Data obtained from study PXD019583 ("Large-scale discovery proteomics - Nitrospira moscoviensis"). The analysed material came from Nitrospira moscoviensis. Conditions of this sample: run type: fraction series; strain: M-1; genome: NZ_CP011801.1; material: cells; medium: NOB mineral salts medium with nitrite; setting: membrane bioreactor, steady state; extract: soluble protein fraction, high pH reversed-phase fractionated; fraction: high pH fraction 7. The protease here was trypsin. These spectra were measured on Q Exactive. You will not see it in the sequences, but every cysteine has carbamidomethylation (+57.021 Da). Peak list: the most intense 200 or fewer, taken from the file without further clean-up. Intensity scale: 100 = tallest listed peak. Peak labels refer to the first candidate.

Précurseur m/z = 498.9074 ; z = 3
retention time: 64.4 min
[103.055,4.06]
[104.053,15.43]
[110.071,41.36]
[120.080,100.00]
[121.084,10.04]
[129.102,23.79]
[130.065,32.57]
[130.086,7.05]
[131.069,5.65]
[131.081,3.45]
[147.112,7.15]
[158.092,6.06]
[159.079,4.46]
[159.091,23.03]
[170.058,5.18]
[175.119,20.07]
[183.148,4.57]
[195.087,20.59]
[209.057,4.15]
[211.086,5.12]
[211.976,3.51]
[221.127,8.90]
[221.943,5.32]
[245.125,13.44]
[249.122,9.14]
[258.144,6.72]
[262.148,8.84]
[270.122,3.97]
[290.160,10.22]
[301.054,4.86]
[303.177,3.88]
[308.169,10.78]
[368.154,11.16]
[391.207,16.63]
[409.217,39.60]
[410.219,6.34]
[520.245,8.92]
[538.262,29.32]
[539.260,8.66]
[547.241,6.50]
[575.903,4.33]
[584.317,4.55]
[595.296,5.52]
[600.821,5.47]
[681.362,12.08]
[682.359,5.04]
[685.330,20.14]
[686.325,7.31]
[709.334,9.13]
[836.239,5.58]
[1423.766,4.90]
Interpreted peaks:
| m/z | ion |
|---|---|
| 175.12 | y1 |
| 262.15 | y2 |
| 538.26 | y4 |
| 685.33 | y5 |
| 195.09 | b2 |
| 308.17 | b3 |
| 409.22 | b4 |
| 595.30 | b5 |
| 709.33 | b6 |
| 158.09 | y1-NH3 |
| 245.13 | y2-NH3 |
| 520.25 | y4-H2O |
| 290.16 | b3-H2O |
| 391.21 | b4-H2O |
| 221.13 | internal TF-CO |
| 249.12 | internal TF |
| 110.07 | immonium H |
| 120.08 | immonium F |
| 159.09 | immonium W |
| 121.08 | immonium F 13C |
| 410.22 | b4 13C |
Proposed sequence: HGITWNTFEFSR - 0.99
Mods: none | Mass error: -3.2 ppm | Cleavages seen: 9 of 11 | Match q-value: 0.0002 | Protein: Uncharacterized protein (NITMOv2_4502, A0A0K2GIW1) | Position in protein: 111-122 | Organism: Nitrospira moscoviensis | Order not shown by the fragments: H1-G2, E9-F10